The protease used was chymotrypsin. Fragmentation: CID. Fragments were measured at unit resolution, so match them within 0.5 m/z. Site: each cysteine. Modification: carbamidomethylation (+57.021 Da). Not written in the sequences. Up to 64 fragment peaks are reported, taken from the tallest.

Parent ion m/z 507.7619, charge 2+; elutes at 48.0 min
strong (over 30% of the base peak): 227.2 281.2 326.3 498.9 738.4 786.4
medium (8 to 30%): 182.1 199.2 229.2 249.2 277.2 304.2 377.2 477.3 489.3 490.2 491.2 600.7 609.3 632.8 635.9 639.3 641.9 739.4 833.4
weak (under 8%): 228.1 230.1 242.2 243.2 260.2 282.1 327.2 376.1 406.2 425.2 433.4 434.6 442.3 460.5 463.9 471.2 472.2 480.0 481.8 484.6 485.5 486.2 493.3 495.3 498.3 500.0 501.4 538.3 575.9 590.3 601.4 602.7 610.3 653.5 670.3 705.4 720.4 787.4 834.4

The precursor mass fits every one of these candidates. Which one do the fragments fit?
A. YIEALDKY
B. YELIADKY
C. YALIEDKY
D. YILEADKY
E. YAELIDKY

Chosen: A (YIEALDKY). Matching b and y ions: 11 for A, 7 for B, 6 for C, 7 for D and 8 for E.

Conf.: 0.99
What each peak is: 182.1 (y_1 +Y), 425.2 (y_3 +DK), 538.3 (y_4 +L), 609.3 (y_5 +A), 738.4 (y_6 +E), 277.2 (b_2 +YI), 406.2 (b_3 +E), 477.3 (b_4 +A), 590.3 (b_5 +L), 705.4 (b_6 +D), 833.4 (b_7 +K), 720.4 (y_6-H2O), 249.2 (a_2), 498.9 (precursor-H2O^2), 610.3 (y_5 M+1), 739.4 (y_6 M+1)